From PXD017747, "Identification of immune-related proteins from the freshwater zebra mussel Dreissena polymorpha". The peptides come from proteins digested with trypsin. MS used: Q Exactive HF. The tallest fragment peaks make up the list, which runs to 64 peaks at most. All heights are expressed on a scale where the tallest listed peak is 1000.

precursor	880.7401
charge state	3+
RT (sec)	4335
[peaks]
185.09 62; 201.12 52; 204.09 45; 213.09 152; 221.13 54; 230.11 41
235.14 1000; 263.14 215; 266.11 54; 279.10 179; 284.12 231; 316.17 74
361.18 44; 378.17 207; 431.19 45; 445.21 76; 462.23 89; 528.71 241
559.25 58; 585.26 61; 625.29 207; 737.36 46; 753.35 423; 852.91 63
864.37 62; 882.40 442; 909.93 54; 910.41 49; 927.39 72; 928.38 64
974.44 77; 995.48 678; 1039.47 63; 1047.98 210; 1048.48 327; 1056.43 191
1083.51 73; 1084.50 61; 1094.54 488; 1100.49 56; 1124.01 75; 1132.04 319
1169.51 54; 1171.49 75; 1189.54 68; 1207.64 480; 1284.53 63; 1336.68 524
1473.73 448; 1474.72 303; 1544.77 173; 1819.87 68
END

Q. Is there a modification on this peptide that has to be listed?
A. Modified: yes (carbamidomethylation on C9).

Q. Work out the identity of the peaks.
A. a(2) at 235.14, y(8) at 995.48, y(11) at 1336.68, y(9) at 1094.54, y(10) at 1207.64, y(12) at 1473.73, y(7) at 882.40, y(6) at 753.35, y(17)++ 13C at 1048.48, y(19)++ at 1132.04, int. DPA at 284.12, b(2) at 263.14, y(17)++ at 1047.98, b(3) at 378.17, y(5) at 625.29, int. YD at 279.10, y(13) at 1544.77, int. DP at 213.09, y(4) at 462.23, y(16)++ at 974.44, y(4)-NH3 at 445.21, int. PAF at 316.17, y(18)++ at 1083.51, y(20)++ at 1189.54, y(14)++ at 852.91, y(17)-NH3++ at 1039.47, y(7)-H2O at 864.37, int. DP-CO at 185.09, int. PAFEN at 559.25, y(15)++ at 909.93, y(12)++ at 737.36, int. DPAF at 431.19, y(3) at 361.18

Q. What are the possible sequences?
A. VYDPAFENC[+57.0215]AHELVLEQYTGER
Certainty: confident, 99%

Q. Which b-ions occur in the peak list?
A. b2 and b3.

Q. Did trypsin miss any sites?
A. None.

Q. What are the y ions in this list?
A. y3, y4, y5, y6, y7, y8, y9, y10, y11, y12, y13, y14, y15, y16, y17, y18, y19 and y20.